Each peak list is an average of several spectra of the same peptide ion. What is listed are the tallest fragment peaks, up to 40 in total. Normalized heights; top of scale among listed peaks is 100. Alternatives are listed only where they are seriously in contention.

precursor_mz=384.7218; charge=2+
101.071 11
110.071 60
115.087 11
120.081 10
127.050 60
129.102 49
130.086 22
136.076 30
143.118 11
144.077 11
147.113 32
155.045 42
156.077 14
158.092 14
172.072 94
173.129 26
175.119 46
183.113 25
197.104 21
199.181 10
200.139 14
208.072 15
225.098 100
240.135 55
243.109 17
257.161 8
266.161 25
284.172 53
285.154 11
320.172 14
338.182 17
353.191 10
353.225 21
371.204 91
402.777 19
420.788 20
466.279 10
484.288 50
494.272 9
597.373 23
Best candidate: GNLISHK [near certain]
Calculated monoisotopic mass: 767.4290 Da | Explained intensity: 63% | Taxon: Escherichia coli | Order taken from the database: G1-N2
Annotation: 147.113 is y1, 284.172 is y2, 371.204 is y3, 484.288 is y4, 597.373 is y5, 172.072 is b2, 285.154 is b3, 129.102 is y1-H2O, 130.086 is y1-NH3, 266.161 is y2-H2O, 353.191 is y3-H2O, 466.279 is y4-H2O, 155.045 is b2-NH3, 144.077 is a2, 257.161 is a3, 197.104 is internal SH-CO, 225.098 is internal SH, 320.172 is internal ISH-H2O, 338.182 is internal ISH, 110.071 is H immonium

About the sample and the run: Source species: Escherichia coli. Method used for fragmentation: HCD.